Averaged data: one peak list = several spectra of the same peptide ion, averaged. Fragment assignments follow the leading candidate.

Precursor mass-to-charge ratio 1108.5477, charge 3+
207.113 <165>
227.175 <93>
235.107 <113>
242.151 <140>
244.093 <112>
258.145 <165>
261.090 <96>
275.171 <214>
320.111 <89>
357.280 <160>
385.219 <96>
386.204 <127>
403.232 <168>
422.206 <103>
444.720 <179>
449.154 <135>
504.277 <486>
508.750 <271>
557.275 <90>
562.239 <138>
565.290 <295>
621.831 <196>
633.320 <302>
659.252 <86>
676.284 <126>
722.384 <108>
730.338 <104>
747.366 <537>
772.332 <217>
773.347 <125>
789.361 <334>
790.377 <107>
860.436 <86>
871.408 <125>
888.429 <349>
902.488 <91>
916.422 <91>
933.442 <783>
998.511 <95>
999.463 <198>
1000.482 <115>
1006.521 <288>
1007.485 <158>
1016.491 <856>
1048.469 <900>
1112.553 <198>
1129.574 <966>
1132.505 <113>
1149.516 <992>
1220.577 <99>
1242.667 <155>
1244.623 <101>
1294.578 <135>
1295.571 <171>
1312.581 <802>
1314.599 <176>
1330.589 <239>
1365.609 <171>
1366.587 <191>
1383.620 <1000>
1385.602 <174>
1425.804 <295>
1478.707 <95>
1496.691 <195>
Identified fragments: y2 +QK at 275.171, y3 +Q at 403.232, y4 +T at 504.277, y5 +E at 633.320, y6 +N at 747.366, y7 +W at 933.442, y8 +D at 1048.469, y9 +T at 1149.516, y10 +Y at 1312.581, y11 +A at 1383.620, y12 +I at 1496.691, y2-NH3 at 258.145, y3-H2O at 385.219, y3-NH3 at 386.204, y6-NH3 at 730.338, y7-NH3 at 916.422, y10-H2O at 1294.578, y11-H2O at 1365.609, y11-NH3 at 1366.587, b20-H2O++ at 1129.574, internal AY-CO at 207.113, internal LI at 227.175, internal AY at 235.107, internal QL at 242.151, internal NE at 244.093, y10-H2O isotope at 1295.571
Peptide matches:
1) NVLEPKM[Oxidation]GM[Oxidation]DLNLVQLIAYTDWNETQQK	highly likely
Modifications: oxidation on M7 and oxidation on M9
Chemical formula: C145H231N37O48S2
Backbone bonds with an ion: 11 of 27
Stretches of unproven order: N1-L16, Q27-K28

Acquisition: The sample was prepared from Escherichia coli. Acquired with HCD fragmentation.